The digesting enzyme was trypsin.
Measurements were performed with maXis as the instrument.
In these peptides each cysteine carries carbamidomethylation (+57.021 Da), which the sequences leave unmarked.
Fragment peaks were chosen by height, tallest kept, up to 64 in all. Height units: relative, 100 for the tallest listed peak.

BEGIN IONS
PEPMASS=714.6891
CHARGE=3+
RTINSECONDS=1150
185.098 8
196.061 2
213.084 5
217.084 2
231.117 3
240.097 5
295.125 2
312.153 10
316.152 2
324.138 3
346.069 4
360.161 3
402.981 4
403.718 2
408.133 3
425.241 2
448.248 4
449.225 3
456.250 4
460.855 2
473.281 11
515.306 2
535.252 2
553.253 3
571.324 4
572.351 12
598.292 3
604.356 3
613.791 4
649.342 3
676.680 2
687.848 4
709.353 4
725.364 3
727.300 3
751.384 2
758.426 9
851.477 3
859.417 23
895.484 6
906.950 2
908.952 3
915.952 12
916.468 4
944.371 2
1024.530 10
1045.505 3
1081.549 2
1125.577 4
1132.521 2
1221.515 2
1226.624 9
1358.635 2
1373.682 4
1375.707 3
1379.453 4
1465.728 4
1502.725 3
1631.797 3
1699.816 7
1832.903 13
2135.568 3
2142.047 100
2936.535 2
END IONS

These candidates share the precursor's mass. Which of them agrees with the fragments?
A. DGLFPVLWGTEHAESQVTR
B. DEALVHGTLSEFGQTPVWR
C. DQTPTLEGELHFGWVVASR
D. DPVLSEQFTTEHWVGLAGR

DPVLSEQFTTEHWVGLAGR, option D.

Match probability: 99%
Identified fragments: 213.084 is b2+, 312.153 is b3+, 425.241 is b4+, 448.248 is y8++, 456.250 is y5-NH3+, 473.281 is y5+, 572.351 is y6+, 751.384 is y13++, 758.426 is y7+, 859.417 is y15++, 895.484 is y8+, 906.950 is y16-H2O++, 915.952 is y16++, 1024.530 is y9+, 1125.577 is y10+, 1226.624 is y11+, 1373.682 is y12+, 1699.816 is y15-H2O+, 2142.047 is precursor+